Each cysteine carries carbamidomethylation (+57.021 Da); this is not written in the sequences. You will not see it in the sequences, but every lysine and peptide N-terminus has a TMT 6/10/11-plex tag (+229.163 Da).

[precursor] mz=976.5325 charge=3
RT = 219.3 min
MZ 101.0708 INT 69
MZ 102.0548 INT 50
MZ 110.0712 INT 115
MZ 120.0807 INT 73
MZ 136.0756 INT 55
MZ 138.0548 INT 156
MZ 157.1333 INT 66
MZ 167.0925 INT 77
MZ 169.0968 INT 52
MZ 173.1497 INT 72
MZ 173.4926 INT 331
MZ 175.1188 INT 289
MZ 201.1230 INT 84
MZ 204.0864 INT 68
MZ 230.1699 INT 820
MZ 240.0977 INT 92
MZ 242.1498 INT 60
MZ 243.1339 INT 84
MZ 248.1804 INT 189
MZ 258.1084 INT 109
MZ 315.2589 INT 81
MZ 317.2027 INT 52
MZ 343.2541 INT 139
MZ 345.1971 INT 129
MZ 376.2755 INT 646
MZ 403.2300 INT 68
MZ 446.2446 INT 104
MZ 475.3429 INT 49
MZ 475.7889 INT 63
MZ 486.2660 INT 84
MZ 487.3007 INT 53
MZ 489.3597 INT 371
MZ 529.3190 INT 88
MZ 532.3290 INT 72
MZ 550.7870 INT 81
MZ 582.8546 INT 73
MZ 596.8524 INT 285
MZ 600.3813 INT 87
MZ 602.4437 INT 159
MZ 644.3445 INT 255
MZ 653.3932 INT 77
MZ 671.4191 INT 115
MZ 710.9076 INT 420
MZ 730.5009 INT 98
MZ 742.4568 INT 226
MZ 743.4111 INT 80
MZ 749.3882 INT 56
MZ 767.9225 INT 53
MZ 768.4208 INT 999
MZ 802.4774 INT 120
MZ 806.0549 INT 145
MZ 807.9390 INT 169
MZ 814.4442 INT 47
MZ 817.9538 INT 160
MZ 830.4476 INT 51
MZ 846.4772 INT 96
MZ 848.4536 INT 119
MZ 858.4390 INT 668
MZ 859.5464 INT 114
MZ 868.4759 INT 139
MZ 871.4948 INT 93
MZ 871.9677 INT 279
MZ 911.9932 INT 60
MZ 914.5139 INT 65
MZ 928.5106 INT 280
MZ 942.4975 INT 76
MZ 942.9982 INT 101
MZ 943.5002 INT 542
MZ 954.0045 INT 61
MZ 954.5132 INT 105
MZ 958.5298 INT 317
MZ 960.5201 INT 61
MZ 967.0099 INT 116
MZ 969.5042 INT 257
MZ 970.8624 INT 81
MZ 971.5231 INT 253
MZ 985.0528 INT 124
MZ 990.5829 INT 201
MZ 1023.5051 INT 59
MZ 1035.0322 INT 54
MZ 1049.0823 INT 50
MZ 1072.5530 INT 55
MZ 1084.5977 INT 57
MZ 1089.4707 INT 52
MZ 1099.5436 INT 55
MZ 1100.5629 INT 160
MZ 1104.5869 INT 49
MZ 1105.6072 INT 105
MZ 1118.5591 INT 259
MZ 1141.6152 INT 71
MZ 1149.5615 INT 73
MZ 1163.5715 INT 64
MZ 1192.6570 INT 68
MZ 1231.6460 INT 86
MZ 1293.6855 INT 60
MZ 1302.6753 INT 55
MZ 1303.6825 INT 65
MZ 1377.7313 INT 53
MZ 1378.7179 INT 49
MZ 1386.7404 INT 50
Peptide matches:
* SEFKLELDDVTSN(deam)MEQIIK: firm
Formula: C121[13C]12H218N25[15N]3O42S
Calculated mass: 2926.5818 Da
Matched intensity: 39%
Backbone bonds with an ion: 17 of 18
Measured neutral mass: 2926.576 Da
Matched peaks: imm(Q) at 101.0708; imm(E) at 102.0548; imm(F) at 120.0807; whole tag at 230.1699; b1 at 317.2027; y1 at 376.2755; b2 at 446.2446; b4++ at 475.7889; y2 at 489.3597; b5++ at 532.3290; b6++ at 596.8524; y3 at 602.4437; b7++ at 653.3932; b8++ at 710.9076; y4 at 730.5009; b9++ at 768.4208; b10++ at 817.9538; y5 at 859.5464; b11++ at 868.4759; b12++ at 911.9932; b13++ at 969.5042; p-NH3+++ at 970.8624; y6 at 990.5829; b14++ at 1035.0322; b15++ at 1099.5436; y7 at 1105.6072; b16++ at 1163.5715; y9 at 1293.6855

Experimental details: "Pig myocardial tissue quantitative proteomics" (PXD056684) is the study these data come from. Species sampled: Sus scrofa domesticus. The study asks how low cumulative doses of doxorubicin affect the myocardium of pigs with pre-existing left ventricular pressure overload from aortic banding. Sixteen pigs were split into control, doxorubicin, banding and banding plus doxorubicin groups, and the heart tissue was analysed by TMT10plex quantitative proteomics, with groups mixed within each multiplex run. The sample: strain: Large White; material: myocardial tissue. Protein cleavage by trypsin. The instrument in this experiment was Orbitrap Fusion; ions were fragmented by HCD.